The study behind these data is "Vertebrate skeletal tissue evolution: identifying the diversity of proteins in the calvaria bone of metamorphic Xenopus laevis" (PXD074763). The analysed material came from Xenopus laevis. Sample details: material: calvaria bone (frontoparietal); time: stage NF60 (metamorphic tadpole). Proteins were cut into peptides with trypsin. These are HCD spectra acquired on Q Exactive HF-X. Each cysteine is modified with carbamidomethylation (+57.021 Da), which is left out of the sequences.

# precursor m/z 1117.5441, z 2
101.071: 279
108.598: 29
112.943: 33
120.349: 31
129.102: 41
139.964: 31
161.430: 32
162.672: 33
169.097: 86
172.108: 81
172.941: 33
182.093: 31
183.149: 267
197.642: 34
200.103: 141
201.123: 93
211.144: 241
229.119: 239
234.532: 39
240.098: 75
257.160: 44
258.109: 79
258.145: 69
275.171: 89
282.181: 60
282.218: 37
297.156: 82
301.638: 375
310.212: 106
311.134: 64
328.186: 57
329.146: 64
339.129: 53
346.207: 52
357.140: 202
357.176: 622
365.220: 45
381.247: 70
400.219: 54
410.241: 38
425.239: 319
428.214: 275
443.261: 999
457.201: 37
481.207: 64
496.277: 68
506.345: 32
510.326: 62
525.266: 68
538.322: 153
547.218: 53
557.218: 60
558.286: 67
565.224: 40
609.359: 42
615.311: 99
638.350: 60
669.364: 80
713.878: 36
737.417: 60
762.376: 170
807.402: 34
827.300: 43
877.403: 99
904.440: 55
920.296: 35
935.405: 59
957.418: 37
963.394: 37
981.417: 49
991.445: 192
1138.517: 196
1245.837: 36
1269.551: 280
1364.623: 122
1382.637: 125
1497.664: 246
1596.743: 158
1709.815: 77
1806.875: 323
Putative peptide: VEQAPIVDIMFNDFGDPAQK
Chance of being right: 99%
Alternative assignments: none found
Mods: none | Error: +0.5 ppm | Intensity explained: 79% | Backbone bonds with an ion: 17 of 19 | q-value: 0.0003 | Precursor neutral mass: 2233.074 Da
Assigned peaks:
m/z 443.261: y4
m/z 357.176: b3
m/z 1806.875: y16
m/z 425.239: int(PIVD)
m/z 1269.551: y11
m/z 101.071: immonium Q
m/z 428.214: b4
m/z 183.149: int(PI-28)
m/z 1497.664: y13
m/z 211.144: int(PI)
m/z 229.119: b2
m/z 1138.517: y10
m/z 991.445: y9
m/z 762.376: y7
m/z 1596.743: y14
m/z 538.322: int(PIVDI)
m/z 200.103: int(QA)
m/z 1382.637: y12
m/z 1364.623: y12-18
m/z 310.212: int(PIV)
m/z 615.311: y6
m/z 877.403: y8
m/z 201.123: a2
m/z 275.171: y2
m/z 169.097: int(AP)
m/z 297.156: int(QAP)
m/z 172.108: int(QA-28)
m/z 669.364: int(PIVDIM)
m/z 258.109: int(EQ)
m/z 1709.815: y15
m/z 240.098: int(EQ-18)
m/z 381.247: int(APIV)
m/z 258.145: y2-17
m/z 525.266: b5
m/z 558.286: y5
m/z 311.134: int(EQA-18)
m/z 329.146: int(EQA)
m/z 282.181: int(API)
m/z 737.417: b7
m/z 638.350: b6
m/z 328.186: int(IVD)
m/z 400.219: a4
m/z 346.207: y3
m/z 257.160: y2-18
m/z 129.102: y1-18
m/z 410.241: int(QAPI)